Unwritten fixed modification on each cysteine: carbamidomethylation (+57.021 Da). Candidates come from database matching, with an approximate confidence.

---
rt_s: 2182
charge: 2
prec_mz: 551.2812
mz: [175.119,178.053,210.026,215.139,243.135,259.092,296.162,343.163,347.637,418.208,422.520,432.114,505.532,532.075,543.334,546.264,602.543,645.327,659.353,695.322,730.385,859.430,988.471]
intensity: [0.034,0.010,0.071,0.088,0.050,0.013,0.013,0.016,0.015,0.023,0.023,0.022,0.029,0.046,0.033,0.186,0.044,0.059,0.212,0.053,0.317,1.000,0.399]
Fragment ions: y1 (175.119) | y3 (418.208) | y4 (546.264) | y5 (659.353) | y6 (730.385) | y7 (859.430) | y8 (988.471) | b2 (243.135) | a2 (215.139) | internal-EE (259.092)
Ranking:
1) LEEALQNER - confident
Monoisotopic mass: 1100.5462 Da
Matched intensity: 84%
Bonds covered: 7 of 8
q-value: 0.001
Source protein: Ethylmalonyl-CoA decarboxylase (ECHDC1, Q9NTX5)
Protein positions: 275-283
Protein's organism: Homo sapiens
Measured neutral mass: 1100.548 Da
Stretches of unproven order: N7-E8

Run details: Sample origin: Homo sapiens. Recorded for this sample: clinical group: ovarian cancer metastasis; extract: ECM enrichment, urea solubilization, trypsin digest. Proteins were subjected to digestion with trypsin. Measured on Q Exactive.